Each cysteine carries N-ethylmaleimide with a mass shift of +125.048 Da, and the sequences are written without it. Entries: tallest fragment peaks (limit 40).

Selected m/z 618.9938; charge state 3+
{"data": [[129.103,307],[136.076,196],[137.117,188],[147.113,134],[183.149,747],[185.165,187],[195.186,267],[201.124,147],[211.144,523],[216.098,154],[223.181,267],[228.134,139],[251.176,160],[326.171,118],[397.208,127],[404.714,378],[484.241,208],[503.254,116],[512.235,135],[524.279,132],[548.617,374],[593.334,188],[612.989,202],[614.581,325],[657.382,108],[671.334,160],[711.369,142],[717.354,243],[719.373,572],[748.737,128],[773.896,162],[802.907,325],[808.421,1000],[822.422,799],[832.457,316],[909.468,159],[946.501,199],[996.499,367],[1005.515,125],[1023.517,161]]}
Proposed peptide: KTDQFVLNTPNISSYK [high, 99%]
Modified residues: none; Mass error: +3.9 ppm; Intensity explained: 41%; Bond coverage: 8 of 15; From protein: Acyl-coenzyme A oxidase (Acox57D-p, Q7K0I0); Order not fixed by the main ion series: K1-V6, N11-I12, S14-Y15
Fragment annotation: 129.103 y1-H2O, 136.076 immonium Y, 147.113 y1, 397.208 y3, 404.714 y7++, 484.241 y4, 503.254 y9-H2O++, 524.279 b9++, 612.989 parent-H2O+++, 711.369 y6, 719.373 b6, 808.421 y7, 832.457 b7, 909.468 y8, 946.501 b8, 1023.517 y9

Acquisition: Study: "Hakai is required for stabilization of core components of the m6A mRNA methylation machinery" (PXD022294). Source organism: Drosophila melanogaster. Peptides were produced with trypsin as the protease. Precursors were fragmented using HCD; instrument: Q Exactive Plus.